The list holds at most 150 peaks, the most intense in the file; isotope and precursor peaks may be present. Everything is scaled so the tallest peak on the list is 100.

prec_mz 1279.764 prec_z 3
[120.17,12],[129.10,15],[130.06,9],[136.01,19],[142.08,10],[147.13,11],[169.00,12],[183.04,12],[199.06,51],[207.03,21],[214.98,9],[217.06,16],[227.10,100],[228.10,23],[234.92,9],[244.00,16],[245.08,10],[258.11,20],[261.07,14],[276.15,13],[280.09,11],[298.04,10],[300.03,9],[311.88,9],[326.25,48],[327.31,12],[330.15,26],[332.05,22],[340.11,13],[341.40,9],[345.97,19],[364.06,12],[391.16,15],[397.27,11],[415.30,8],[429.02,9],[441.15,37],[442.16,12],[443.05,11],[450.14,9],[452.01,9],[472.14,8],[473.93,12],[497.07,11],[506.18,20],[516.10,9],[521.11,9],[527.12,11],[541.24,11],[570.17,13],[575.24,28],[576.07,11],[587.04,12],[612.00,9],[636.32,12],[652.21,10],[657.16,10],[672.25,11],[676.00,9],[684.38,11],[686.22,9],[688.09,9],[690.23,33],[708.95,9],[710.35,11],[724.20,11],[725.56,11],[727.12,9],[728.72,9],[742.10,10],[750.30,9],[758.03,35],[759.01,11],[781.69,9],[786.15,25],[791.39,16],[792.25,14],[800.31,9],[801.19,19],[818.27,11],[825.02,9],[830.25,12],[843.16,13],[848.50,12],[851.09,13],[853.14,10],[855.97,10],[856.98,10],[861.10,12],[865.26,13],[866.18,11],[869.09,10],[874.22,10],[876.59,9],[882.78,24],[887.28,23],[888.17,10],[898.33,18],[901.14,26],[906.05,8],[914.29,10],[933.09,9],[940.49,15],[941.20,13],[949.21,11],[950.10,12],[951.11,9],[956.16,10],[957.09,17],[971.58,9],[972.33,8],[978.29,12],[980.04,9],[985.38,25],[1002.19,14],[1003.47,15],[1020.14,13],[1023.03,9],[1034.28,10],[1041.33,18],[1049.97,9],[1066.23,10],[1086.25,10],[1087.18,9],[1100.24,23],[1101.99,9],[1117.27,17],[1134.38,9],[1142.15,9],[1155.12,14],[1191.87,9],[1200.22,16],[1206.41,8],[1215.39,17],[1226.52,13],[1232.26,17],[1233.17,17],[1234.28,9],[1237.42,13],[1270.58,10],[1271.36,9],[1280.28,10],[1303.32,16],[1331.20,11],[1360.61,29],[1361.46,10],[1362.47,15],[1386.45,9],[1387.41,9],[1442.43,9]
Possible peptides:
- FSEMM(+15.99)DHM(+15.99)GGDEDVDLPEVDGADDDS(+79.97)QDS(+79.97)DDEK 0.45
- FSEM(+15.99)MDHM(+15.99)GGDEDVDLPEVDGADDDS(+79.97)QDS(+79.97)DDEK 0.30
- FSEM(+15.99)M(+15.99)DHMGGDEDVDLPEVDGADDDS(+79.97)QDS(+79.97)DDEK 0.20
Protein: Prostaglandin E synthase 3 (Ptges3, Q9R0Q7)
Protein positions: 123-155
Species: Mus musculus
Observed mass: 3836.270 Da
What each peak is for the first candidate:
147.13: y1
276.15: y2
364.06: b3
391.16: y3
506.18: y4
575.24: y5-H3PO4
576.07: y5-H3PO4 iso1
690.23: y6-H3PO4
758.03: b13++
818.27: y7-H3PO4
985.38: y8-H3PO4
1041.33: b8
1100.24: y9-H3PO4
1215.39: y10-H3PO4

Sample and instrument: Sample species: Mus musculus. Recorded for this sample: material: endothelial cells; extract: phosphopeptide enrichment, TiO2. Acquisition was done on Orbitrap Fusion Lumos. Expect fragment mass errors of up to 0.5 m/z.